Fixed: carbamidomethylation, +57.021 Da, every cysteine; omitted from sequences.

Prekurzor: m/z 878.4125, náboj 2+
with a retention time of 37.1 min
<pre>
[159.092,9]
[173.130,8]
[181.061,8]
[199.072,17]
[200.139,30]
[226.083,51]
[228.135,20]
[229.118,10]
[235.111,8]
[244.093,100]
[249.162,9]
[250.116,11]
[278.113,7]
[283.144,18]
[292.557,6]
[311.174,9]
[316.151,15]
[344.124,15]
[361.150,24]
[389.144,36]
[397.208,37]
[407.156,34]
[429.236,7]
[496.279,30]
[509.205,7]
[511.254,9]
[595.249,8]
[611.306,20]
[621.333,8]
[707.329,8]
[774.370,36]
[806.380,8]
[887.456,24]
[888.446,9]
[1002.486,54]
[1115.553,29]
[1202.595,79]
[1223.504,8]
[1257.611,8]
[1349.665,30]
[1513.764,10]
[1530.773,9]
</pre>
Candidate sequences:
1. ENYFSIDIYDVSYK (near certain, 99%)
PTMs: none; Elemental formula: C82H114N16O27; Precursor error: +3.7 ppm; Explained intensity: 69%; Bonds covered: 10 of 13; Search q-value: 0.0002; Precursor neutral mass: 1754.810 Da
Fragment ions: 244.093 b2; 1202.595 y10; 1002.486 y8; 226.083 b2-18; 397.208 y3; 389.144 b3-18; 774.370 y6; 407.156 b3; 1349.665 y11; 496.279 y4; 1115.553 y9; 887.456 y7; 611.306 y5; 316.151 internal-SID; 229.118 internal-ID; 511.254 internal-YFSI; 278.113 internal-NY; 429.236 internal-SIDI

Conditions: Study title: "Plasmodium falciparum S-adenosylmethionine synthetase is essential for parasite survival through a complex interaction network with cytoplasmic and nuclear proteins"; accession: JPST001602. Recorded for this sample: organism: Plasmodium falciparum; strain: NF54; extract: streptavidin pull-down of biotinylated proteins; method: nanoLC-MS/MS Orbitrap Exploris 480 DDA positive mode. Proteolysis was carried out with trypsin. Ions fragmented via HCD.